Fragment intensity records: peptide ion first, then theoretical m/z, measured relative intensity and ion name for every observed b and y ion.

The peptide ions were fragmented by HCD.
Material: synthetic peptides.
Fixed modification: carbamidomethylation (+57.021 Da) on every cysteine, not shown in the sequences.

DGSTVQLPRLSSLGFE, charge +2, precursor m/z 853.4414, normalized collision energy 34
148.06;320 (y1), 173.06;90 (b2), 260.09;110 (b3), 295.13;340 (y2)
352.15;100 (y3), 361.14;130 (b4), 460.20;120 (b5), 465.23;50 (y4)
588.26;70 (b6), 621.33;10 (b12 2+), 639.30;20 (y6), 701.35;90 (b7)
706.38;20 (b14 2+), 908.48;40 (y8), 954.50;40 (b9), 1005.54;999 (y9)
1067.58;40 (b10), 1118.62;340 (y10), 1154.62;60 (b11), 1241.65;60 (b12)
1246.68;410 (y11), 1345.75;80 (y12), 1354.73;70 (b13), 1411.75;70 (b14)

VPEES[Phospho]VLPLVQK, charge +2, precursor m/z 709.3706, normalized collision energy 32
147.11;539 (y1), 197.13;180 (b2), 275.17;280 (y2), 374.24;240 (y3)
584.38;729 (y5), 659.84;999 (y11 2+), 697.46;240 (y6), 834.36;160 (b7)
963.53;110 (y8), 1044.50;120 (b9), 1092.57;110 (y9), 1143.57;110 (b10)

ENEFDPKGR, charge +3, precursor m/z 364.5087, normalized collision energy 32
175.12;80 (y1), 180.62;10 (y3 2+), 229.15;999 (y4 2+), 232.14;260 (y2)
244.09;30 (b2), 286.66;20 (y5 2+), 360.24;490 (y3), 457.29;260 (y4)
572.32;20 (y5)

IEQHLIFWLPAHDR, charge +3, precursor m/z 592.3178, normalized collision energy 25
175.12;36 (y1), 243.13;36 (b2), 298.15;559 (y5 2+), 354.69;71 (y6 2+)
427.20;36 (y3), 441.25;24 (b7 2+), 447.73;24 (y7 2+), 498.24;36 (y4)
508.25;24 (b4), 521.27;36 (y8 2+), 534.29;166 (b8 2+), 590.83;95 (b9 2+)
595.29;999 (y5), 621.34;48 (b5), 634.35;24 (y10 2+), 702.88;59 (y11 2+)
708.38;71 (y6), 734.42;83 (b6), 766.91;48 (y12 2+), 881.49;178 (b7)
894.46;24 (y7), 1067.57;285 (b8), 1180.65;155 (b9)

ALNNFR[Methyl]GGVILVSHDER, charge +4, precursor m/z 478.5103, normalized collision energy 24
185.13;90 (b2), 278.63;10 (y4 2+), 304.16;60 (y2), 322.14;30 (y5 2+)
371.68;20 (y6 2+), 419.19;10 (y3), 428.22;40 (y7 2+), 451.25;10 (y12 3+)
484.76;30 (y8 2+), 500.28;30 (y13 3+), 538.29;90 (y14 3+), 556.25;30 (y4)
576.30;999 (y15 3+), 591.32;20 (y11 2+), 614.00;100 (y16 3+), 643.28;90 (y5)
742.35;60 (y6), 855.43;30 (y7)

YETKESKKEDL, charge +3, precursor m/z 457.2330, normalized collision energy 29
132.10;100 (y1), 247.13;50 (y2), 293.11;200 (b2), 360.20;250 (y6 2+)
376.17;10 (y3), 394.16;20 (b3), 424.72;20 (y7 2+), 488.77;140 (y8 2+)
497.76;20 (b8 2+), 504.27;100 (y4), 522.26;20 (b4), 539.29;999 (y9 2+)
562.29;50 (b9 2+), 603.81;709 (y10 2+), 619.80;160 (b10 2+), 632.36;30 (y5)
651.30;60 (b5), 719.39;90 (y6), 848.44;120 (y7), 976.53;20 (y8)

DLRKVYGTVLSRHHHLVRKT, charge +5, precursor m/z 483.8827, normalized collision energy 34
120.07;277 (y1), 229.12;84 (b2), 248.16;84 (y2), 257.16;36 (b4 2+)
306.70;481 (b5 2+), 308.71;156 (y5 2+), 343.20;12 (y8 3+), 377.24;999 (y6 2+)
385.22;120 (b3), 388.23;108 (b6 2+), 404.26;72 (y3), 416.74;36 (b7 2+)
424.25;24 (y10 3+), 445.77;241 (y7 2+), 461.94;108 (y11 3+), 463.61;48 (b12 3+)
467.26;24 (b8 2+), 494.96;156 (y12 3+), 503.33;614 (y4), 509.29;96 (b13 3+)
513.31;566 (b4), 516.80;48 (b9 2+), 528.65;169 (y13 3+), 547.65;746 (y14 3+)
554.98;120 (b14 3+), 592.35;36 (y9 2+), 600.66;60 (b15 3+), 602.01;433 (y15 3+)
612.38;144 (b5), 616.41;662 (y5), 635.87;229 (y10 2+), 692.41;361 (y11 2+)
694.90;156 (b12 2+), 741.94;180 (y12 2+), 753.47;132 (y6), 763.43;337 (b13 2+)
775.45;24 (b6), 792.47;72 (y13 2+), 820.98;193 (y14 2+), 831.96;84 (b14 2+)
832.47;120 (b7), 890.53;12 (y7), 1027.59;12 (y8)

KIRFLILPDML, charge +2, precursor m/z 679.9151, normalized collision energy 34
132.10;90 (y1), 242.19;40 (b2), 263.14;360 (y2), 329.72;20 (b5 2+)
378.17;40 (y3), 386.27;130 (b6 2+), 398.29;60 (b3), 442.81;330 (b7 2+)
475.22;689 (y4), 491.33;50 (b8 2+), 545.36;20 (b4), 548.85;450 (b9 2+)
588.31;140 (y5), 614.37;100 (b10 2+), 658.44;120 (b5), 771.52;450 (b6)
884.61;999 (b7), 1096.69;390 (b9), 1117.64;40 (y9), 1227.73;50 (b10)
1230.73;10 (y10)

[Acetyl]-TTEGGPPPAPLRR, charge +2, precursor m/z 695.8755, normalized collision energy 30
175.12;390 (y1), 374.16;90 (b3), 403.75;80 (y7 2+), 431.18;170 (b4)
452.28;430 (y8 2+), 480.79;170 (y9 2+), 488.20;170 (b5), 509.30;999 (y10 2+)
541.36;60 (y4), 573.82;100 (y11 2+), 585.25;70 (b6), 624.35;150 (y12 2+)
682.30;50 (b7), 709.45;60 (y6), 806.50;100 (y7), 903.55;60 (y8)
1017.60;70 (y10), 1216.63;180 (b12)

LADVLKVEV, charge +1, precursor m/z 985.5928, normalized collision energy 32
185.13;60 (b2), 247.13;10 (y2), 300.16;759 (b3), 346.20;40 (y3)
399.22;999 (b4), 474.29;410 (y4), 512.31;519 (b5), 587.38;130 (y5)
640.40;160 (b6), 686.44;30 (y6), 739.47;869 (b7), 868.51;290 (b8)

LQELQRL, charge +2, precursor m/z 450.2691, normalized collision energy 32
132.10;110 (y1), 242.15;190 (b2), 265.18;20 (y4 2+), 288.20;80 (y2)
371.19;50 (b3), 384.72;190 (b6 2+), 416.26;160 (y3), 529.35;260 (y4)
658.39;999 (y5), 786.45;240 (y6)